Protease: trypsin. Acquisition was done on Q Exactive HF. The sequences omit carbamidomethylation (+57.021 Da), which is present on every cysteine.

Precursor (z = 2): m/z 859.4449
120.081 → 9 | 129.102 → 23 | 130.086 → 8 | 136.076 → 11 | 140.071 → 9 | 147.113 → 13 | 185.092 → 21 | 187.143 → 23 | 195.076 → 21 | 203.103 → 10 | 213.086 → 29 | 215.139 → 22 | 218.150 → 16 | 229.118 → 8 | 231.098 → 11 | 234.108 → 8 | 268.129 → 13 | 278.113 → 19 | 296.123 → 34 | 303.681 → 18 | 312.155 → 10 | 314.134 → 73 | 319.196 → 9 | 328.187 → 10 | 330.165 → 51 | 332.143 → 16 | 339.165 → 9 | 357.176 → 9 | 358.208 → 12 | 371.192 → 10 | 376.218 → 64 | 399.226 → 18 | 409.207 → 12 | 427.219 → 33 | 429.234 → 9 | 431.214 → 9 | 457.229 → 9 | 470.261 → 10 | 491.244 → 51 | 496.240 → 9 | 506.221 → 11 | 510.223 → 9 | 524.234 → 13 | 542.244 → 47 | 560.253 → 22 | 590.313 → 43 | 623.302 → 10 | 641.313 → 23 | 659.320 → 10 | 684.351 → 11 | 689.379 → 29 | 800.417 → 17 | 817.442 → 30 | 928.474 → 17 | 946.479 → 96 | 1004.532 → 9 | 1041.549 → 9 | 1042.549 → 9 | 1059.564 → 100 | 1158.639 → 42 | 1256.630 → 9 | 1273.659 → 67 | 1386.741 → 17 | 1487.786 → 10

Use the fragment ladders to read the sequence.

From precursor m/z 859.4449 and charge 2+, the neutral mass comes to 1716.875 Da.

y series, read from the C-terminus, beginning at water plus a proton (19.018):
y1 147.113: +128.095 = K
y2 218.150: +71.037 = A
y3 319.196: +101.046 = T
y4 376.218: +57.022 = G
y5 491.244: +115.026 = D
y6 590.313: +99.069 = V
y7 689.379: +99.066 = V
y8 817.442: +128.063 = Q
y9 946.479: +129.037 = E
y10 1059.564: +113.085 = L/I
y11 1158.639: +99.075 = V
y12 1273.659: +115.020 = D
y13 1386.741: +113.082 = L/I
y14 1487.786: +101.045 = T
Remainder from the last y ion to MH+: 230.10 = a gap that fits E + T, or M + V (order open)

b series, N-terminal residue first, counted from a proton (1.007):
b2 231.098: +230.091 = a gap that fits E + T, or M + V (order open)
b3 332.143: +101.045 = T
b5 560.253: +228.110 = a gap that fits D + L/I, or E + V, or M + P (order open)
b6 659.320: +99.067 = V

So far the sequence reads [230.091]TLDVLEQVVDGTAK, with masses in place of the unread parts. Read L as L or I.

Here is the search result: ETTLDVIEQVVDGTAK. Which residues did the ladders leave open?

230.091 Da is ET, whose residues add up to 230.090.
Whole peptide: calculated 1716.878 Da, measured 1716.875.

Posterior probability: 99%
Ion assignments:
- 129.102: y1-H2O
- 130.086: y1-NH3
- 147.113: y1
- 187.143: internal-TL-CO
- 203.103: a2
- 213.086: b2-H2O
- 215.139: internal-TL
- 218.150: y2
- 229.118: internal-LD
- 231.098: b2
- 312.155: internal-TLD-H2O
- 314.134: b3-H2O
- 319.196: y3
- 328.187: internal-LDV
- 330.165: internal-TLD
- 332.143: b3
- 339.165: internal-EQV-H2O
- 357.176: internal-EQV
- 358.208: y4-H2O
- 371.192: internal-IEQ
- 376.218: y4
- 427.219: b4-H2O
- 429.234: internal-TLDV
- 431.214: internal-TTLD
- 457.229: internal-DVIE
- 470.261: internal-VIEQ
- 491.244: y5
- 542.244: b5-H2O
- 560.253: b5
- 590.313: y6
- 641.313: b6-H2O
- 659.320: b6
- 689.379: y7
- 800.417: y8-NH3
- 817.442: y8
- 928.474: y9-H2O
- 946.479: y9
- 1041.549: y10-H2O
- 1042.549: y10-NH3
- 1059.564: y10
- 1158.639: y11
- 1256.630: y12-NH3
- 1273.659: y12
- 1386.741: y13
- 1487.786: y14